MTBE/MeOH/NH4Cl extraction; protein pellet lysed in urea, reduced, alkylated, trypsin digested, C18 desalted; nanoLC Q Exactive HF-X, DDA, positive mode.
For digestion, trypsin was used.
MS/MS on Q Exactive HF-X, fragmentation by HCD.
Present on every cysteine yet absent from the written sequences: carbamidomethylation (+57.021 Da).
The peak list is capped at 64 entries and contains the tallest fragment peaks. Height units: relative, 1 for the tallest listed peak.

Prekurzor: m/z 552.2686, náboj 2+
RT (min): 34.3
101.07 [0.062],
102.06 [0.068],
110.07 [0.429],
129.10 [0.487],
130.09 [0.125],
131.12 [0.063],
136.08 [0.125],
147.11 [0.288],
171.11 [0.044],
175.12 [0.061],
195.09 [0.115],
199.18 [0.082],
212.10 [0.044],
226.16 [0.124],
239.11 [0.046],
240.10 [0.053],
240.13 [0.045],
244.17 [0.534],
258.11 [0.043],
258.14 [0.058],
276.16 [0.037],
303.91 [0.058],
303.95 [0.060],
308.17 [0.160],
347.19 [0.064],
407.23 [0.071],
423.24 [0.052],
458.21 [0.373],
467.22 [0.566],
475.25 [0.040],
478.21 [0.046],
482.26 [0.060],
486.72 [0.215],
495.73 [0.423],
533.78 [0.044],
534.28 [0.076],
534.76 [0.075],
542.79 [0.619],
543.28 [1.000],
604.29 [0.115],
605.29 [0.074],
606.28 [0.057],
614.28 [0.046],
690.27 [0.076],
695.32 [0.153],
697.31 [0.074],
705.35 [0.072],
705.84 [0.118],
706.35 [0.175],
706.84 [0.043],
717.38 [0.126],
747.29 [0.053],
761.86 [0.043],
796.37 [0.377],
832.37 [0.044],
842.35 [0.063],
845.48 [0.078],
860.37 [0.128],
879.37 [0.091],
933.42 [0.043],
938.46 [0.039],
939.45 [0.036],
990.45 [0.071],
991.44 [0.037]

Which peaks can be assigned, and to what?
147.11 y1, 244.17 y2, 407.23 y3, 695.32 y5, 796.37 y6, 933.42 y7, 467.22 y7(2+), 990.45 y8, 495.73 y8(2+), 171.11 b2, 308.17 b3, 697.31 b6, 860.37 b7, 129.10 y1-H2O, 130.09 y1-NH3, 226.16 y2-H2O, 458.21 y7-H2O(2+), 486.72 y8-H2O(2+), 842.35 b7-H2O, 832.37 a7, 195.09 int(GH), 239.11 int(HT), 101.07 immonium Q, 110.07 immonium H, 136.08 immonium Y

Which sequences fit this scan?
IGHTCQYPK [very high]

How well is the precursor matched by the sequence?
Since the calculated m/z is 552.2688, the error works out to -0.3 ppm.

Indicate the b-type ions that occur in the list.
b2, b3, b6 and b7.

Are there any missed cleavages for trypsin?
No missed sites.